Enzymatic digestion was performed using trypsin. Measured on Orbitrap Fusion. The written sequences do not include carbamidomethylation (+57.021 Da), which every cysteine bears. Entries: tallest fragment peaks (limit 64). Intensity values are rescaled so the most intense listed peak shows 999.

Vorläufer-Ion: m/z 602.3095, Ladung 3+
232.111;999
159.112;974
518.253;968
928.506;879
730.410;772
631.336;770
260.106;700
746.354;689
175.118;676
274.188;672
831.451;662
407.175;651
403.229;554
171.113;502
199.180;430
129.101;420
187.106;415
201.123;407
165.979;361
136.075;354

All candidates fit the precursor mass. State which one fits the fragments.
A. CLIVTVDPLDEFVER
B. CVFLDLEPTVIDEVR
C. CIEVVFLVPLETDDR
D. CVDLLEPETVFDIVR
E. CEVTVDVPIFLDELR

Candidate B.

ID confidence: 0.99
Marked peaks: y1 = 175.118, y2 = 274.188, y3 = 403.229, y4 = 518.253, y5 = 631.336, y6 = 730.410, y7 = 831.451, y8 = 928.506, b2 = 260.106, b3 = 407.175, a2 = 232.111, int(TV) = 201.123